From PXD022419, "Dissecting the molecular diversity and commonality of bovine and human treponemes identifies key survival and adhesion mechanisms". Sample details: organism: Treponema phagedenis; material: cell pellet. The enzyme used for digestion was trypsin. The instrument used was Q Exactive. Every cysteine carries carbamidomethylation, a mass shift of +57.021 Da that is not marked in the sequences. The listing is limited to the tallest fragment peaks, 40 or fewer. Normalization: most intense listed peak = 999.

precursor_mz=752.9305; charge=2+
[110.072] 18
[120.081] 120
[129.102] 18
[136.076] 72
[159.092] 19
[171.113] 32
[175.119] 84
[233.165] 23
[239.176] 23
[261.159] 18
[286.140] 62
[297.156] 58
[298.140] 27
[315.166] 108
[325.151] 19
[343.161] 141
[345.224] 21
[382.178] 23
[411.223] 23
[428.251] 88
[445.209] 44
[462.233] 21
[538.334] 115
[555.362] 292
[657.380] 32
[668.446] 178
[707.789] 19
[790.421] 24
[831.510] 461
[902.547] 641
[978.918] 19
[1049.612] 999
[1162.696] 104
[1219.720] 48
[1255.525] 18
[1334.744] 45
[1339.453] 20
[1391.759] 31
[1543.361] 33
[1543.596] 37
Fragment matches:
- y(1) +R, 175.119
- y(3) +GL, 345.224
- y(5) +PL, 555.362
- y(6) +L, 668.446
- y(7) +Y, 831.510
- y(8) +A, 902.547
- y(9) +F, 1049.612
- y(10) +L, 1162.696
- y(11) +G, 1219.720
- y(12) +N(deam), 1334.744
- y(13) +G, 1391.759
- b(2) +IG, 171.113
- b(3) +N(deam), 286.140
- b(4) +G, 343.161
- y(5)-NH3, 538.334
- b(4)-H2O, 325.151
- a(4), 315.166
- internal-LF-CO, 233.165
- internal-LF, 261.159
- internal-FAY, 382.178
- imm F, 120.081
- imm Y, 136.076
Assignment: IGN(deam)GLFAYLPLGLR
Assignment confidence: almost certain
Monoisotopic mass: 1503.8450 Da; Precursor mass error: +1.0 ppm; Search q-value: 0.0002; From protein: Proline--tRNA ligase (proS, A0A0B7H3D2); Location: 35-48